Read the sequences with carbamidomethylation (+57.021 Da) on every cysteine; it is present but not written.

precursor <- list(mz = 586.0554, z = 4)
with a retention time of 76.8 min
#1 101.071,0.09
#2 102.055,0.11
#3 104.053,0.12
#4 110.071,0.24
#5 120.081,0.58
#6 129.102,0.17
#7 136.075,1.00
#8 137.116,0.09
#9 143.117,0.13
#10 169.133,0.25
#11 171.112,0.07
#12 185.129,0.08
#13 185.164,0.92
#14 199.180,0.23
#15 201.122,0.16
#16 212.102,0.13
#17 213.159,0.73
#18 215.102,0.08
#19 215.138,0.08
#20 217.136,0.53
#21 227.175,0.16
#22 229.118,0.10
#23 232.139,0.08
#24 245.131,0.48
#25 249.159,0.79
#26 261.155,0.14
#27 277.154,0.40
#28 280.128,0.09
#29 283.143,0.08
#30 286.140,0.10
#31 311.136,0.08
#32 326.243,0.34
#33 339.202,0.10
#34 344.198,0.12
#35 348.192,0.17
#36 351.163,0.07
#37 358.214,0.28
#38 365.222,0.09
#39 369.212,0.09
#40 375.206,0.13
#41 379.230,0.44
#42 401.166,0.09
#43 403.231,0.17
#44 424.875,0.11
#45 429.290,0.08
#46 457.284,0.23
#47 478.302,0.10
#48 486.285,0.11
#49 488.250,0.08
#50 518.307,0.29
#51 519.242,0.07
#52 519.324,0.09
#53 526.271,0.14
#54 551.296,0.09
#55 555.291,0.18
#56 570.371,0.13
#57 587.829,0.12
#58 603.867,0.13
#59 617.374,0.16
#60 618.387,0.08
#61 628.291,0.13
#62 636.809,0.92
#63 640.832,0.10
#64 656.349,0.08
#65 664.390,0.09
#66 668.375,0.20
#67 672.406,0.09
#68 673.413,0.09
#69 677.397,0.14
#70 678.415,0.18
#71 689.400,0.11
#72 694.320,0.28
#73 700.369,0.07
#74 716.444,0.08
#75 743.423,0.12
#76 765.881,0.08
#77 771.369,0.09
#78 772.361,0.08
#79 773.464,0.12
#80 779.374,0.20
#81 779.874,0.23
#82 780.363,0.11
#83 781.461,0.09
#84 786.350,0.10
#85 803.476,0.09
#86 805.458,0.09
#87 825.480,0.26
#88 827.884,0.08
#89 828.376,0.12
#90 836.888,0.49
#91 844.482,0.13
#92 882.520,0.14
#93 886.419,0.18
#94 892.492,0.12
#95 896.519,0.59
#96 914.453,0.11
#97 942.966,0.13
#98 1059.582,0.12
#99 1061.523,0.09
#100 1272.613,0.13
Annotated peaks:
mz,ion
101.07,imm. Q
102.06,imm. E
104.05,imm. M
110.07,imm. H
120.08,imm. F
129.10,y1-H2O+
185.16,a2+
213.16,b2+
261.16,y2+
286.14,int. DGI
326.24,b3+
344.20,int. MLV
358.21,int. LLM
401.17,int. DGID
424.88,y10+++
429.29,a4+
457.28,b4+
526.27,y4+
570.37,b5+
628.29,y10-NH3++
636.81,y10++
694.32,y11++
779.37,y13++
779.87,y13++ iso1
786.35,y6+
827.88,y14-H2O++
828.38,y14-NH3++
836.89,y14++
886.42,y15++
914.45,y7+
942.97,y16++
1061.52,y8+
1272.61,y10+
Sequences that fit: {"VLLMLVDGIDPNFKMEHQNK": "99%"}
Molecular formula: C104H169N27O30S2; Mass error: -1.9 ppm; Share of listed intensity explained: 41%; Backbone bonds with an ion: 13 of 19; Protein: Histone-lysine N-methyltransferase EHMT1 (EHMT1, Q9H9B1); Protein positions: 754-773; Organism: Homo sapiens; Residues whose order the peaks leave open: V1-L2, G8-I9, P11-N12, M15-E16, H17-Q18, N19-K20

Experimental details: The sample material stems from Homo sapiens. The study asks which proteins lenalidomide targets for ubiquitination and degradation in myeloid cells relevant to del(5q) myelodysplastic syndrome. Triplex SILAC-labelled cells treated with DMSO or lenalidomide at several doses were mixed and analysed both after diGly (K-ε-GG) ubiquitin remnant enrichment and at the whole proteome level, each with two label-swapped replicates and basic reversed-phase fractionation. Recorded for this sample: extract: whole proteome; method: triplex SILAC (light/medium/heavy), basic reversed-phase fractionation, Q Exactive; silac mix: light lenalidomide 1 uM, medium lenalidomide 10 uM, heavy DMSO; fraction: 06. Proteins were digested with trypsin. For these spectra the fragmentation method was HCD.